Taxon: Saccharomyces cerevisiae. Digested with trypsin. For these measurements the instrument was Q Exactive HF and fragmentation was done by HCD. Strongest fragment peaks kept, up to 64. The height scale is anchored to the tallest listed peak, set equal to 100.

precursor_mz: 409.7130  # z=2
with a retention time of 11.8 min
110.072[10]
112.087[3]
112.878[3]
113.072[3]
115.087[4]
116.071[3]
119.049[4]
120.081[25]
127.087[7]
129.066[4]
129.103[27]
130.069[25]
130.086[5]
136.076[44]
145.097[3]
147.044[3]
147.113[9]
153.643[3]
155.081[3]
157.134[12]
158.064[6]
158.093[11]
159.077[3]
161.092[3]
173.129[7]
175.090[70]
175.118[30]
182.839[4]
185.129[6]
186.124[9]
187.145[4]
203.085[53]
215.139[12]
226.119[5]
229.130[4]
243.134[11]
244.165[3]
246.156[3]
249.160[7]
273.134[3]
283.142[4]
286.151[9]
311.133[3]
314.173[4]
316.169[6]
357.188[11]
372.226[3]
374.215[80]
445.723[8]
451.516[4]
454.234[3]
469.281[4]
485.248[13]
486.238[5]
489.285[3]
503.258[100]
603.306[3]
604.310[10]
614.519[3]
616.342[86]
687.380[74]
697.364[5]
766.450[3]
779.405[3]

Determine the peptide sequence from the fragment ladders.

The uncharged mass of the precursor at m/z 409.7130 (2+) is 817.411 Da.

Series: y; read from: C-terminus; start: water plus a proton (19.018):
y1 175.118: +156.100 = R
y2 246.156: +71.038 = A
y 374.215: +128.059 = possibly Q, or A + G (order not shown)
y 503.258: +129.043 = E
y 616.342: +113.084 = L/I
y 687.380: +71.038 = A
End of the y ladder to MH+: 131.04 = M

With a proton (1.007) as the starting point, the b ladder from the N-terminus reads:
b2 203.085: +202.078 = possibly A + M, or D + S, or T + T (order not shown)
b3 316.169: +113.084 = L/I

What the steps support is MALE<gap 128.059>AR; they leave the rest open. L = Leu or Ile.

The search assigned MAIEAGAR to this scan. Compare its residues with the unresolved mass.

Gap 128.059 -> AG (128.059)
The whole peptide comes to 817.412 Da, against 817.411 measured.

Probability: 99%
Annotated peaks: 175.118 -> y1, 246.156 -> y2, 374.215 -> y4, 503.258 -> y5, 616.342 -> y6, 687.380 -> y7, 203.085 -> b2, 316.169 -> b3, 158.093 -> y1-NH3, 229.130 -> y2-NH3, 286.151 -> y3-NH3, 357.188 -> y4-NH3, 485.248 -> y5-H2O, 175.090 -> a2, 129.066 -> internal AG, 157.134 -> internal AI-CO, 185.129 -> internal AI, 215.139 -> internal IE-CO, 243.134 -> internal IE, 314.173 -> internal AIE, 112.087 -> imm. R-NH3